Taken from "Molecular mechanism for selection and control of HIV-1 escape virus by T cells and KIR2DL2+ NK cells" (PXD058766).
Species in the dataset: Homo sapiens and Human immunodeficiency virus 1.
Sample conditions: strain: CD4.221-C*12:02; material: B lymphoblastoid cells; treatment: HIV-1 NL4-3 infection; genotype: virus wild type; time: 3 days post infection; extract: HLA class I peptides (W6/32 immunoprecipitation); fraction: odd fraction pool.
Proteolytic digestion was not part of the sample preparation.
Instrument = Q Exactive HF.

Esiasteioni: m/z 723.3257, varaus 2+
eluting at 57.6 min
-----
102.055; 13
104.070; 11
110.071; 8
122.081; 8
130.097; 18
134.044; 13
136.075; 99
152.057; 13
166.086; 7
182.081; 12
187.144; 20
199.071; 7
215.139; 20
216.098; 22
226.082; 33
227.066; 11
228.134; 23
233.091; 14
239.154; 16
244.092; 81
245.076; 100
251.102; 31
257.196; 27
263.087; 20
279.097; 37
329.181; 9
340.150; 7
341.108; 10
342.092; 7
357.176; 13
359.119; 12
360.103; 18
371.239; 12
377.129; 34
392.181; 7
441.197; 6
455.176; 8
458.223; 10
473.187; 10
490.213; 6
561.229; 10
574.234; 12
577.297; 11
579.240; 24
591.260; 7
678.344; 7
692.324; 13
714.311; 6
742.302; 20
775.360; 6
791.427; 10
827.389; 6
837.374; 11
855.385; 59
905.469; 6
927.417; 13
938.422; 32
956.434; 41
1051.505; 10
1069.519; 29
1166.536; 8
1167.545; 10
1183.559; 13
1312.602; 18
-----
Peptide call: YDGKDYLTLNED
How sure: 0.99
PTMs: none; Theoretical neutral mass: 1444.6358 Da; Share of listed intensity explained: 78%; Bonds covered: 8 of 11; Taxon: Homo sapiens; Observed mass: 1444.637 Da; Stretches of unproven order: Y1-D2, G3-D5
Peak assignments: imm. E (102.055) | y(1) (134.044) | imm. Y (136.075) | int. LT-CO (187.144) | int. LT (215.139) | int. NE-CO (216.098) | int. NE-H2O (226.082) | int. LN (228.134) | int. NE (244.092) | y(2)-H2O (245.076) | a(2) (251.102) | y(2) (263.087) | b(2) (279.097) | int. TLN (329.181) | int. LNE (357.176) | y(3)-H2O (359.119) | y(3)-NH3 (360.103) | y(3) (377.129) | int. DYL (392.181) | int. TLNE (458.223) | y(4)-NH3 (473.187) | y(4) (490.213) | b(5)-H2O (561.229) | y(5)-NH3 (574.234) | b(5) (579.240) | y(5) (591.260) | a(6) (714.311) | b(6) (742.302) | a(7) (827.389) | b(7)-H2O (837.374) | b(7) (855.385) | b(8)-H2O (938.422) | b(8) (956.434) | b(9)-H2O (1051.505) | b(9) (1069.519) | b(10)-NH3 (1166.536) | y(10) (1167.545) | b(10) (1183.559) | b(11) (1312.602)